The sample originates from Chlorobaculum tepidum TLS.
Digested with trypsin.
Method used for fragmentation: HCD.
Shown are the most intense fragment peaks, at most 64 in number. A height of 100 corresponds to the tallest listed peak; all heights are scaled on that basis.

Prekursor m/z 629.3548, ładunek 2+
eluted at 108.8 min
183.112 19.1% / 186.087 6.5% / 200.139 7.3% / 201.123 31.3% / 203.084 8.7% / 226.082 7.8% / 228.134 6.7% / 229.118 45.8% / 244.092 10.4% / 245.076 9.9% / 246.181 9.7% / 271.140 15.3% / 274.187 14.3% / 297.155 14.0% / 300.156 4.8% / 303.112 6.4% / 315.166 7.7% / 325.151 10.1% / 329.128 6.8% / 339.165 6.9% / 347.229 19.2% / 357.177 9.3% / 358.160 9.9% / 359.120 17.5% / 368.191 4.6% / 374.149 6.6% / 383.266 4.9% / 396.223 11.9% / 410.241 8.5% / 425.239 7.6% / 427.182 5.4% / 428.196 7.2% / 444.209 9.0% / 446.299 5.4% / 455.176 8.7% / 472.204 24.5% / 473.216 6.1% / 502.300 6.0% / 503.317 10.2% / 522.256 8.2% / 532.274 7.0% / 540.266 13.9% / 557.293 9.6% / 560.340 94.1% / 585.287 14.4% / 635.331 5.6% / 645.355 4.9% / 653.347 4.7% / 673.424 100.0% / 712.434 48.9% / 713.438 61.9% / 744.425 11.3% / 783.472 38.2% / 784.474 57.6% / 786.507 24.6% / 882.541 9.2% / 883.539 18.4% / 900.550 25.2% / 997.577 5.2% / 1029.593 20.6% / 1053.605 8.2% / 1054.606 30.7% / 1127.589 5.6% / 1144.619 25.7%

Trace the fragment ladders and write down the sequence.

For the precursor at m/z 629.3548 in charge state 2+, the neutral mass is 1256.695 Da.

y ladder, read from the C-terminal end, beginning with water plus a proton (19.018):
y2 246.181: +227.163 = a gap, perhaps K + V
y3 347.229: +101.048 = T
y4 446.299: +99.070 = V
y5 503.317: +57.018 = G
y6 560.340: +57.023 = G
y7 673.424: +113.084 = L/I
y8 786.507: +113.083 = L/I
y9 900.550: +114.043 = N
y10 1029.593: +129.043 = E
y11 1144.619: +115.026 = D
From: last y ion; to: whole peptide (MH+); difference: 113.08 = L/I

b series, read from the N-terminus, starting from a proton (1.007):
b2 229.118: +228.111 = a gap, perhaps D + L/I, or E + V, or M + P
b3 358.160: +129.042 = E
b4 472.204: +114.044 = N
b5 585.287: +113.083 = L/I

Result: LDENLLGGVT<gap 227.163>, incomplete where a mass is shown. Mass does not tell L from I, so L stands for either.

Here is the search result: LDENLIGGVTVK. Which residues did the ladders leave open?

227.163: VK, 227.163 by calculation
The whole peptide comes to 1256.698 Da, against 1256.695 measured.

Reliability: very high, 99%
Peak assignments: {"246.181": "y2", "347.229": "y3", "446.299": "y4", "503.317": "y5", "560.340": "y6", "673.424": "y7", "786.507": "y8", "900.550": "y9", "1029.593": "y10", "1144.619": "y11", "229.118": "b2", "358.160": "b3", "472.204": "b4", "585.287": "b5", "882.541": "y9-H2O", "1127.589": "y11-NH3", "455.176": "b4-NH3", "201.123": "a2", "444.209": "a4", "557.293": "a5", "200.139": "internal NL-CO", "226.082": "internal EN-H2O", "228.134": "internal NL", "244.092": "internal EN", "245.076": "internal DE", "315.166": "internal GGVT", "339.165": "internal ENL-H2O", "357.177": "internal ENL", "359.120": "internal DEN"}
Apparently also in the isolation window: AMGNVAPLVEVR, 2+, precursor 628.35. Ions: b2 203.084, y2 274.187, b4 374.149, b5 473.216, y4 502.300, y6 712.434, y7 783.472, y10 1053.605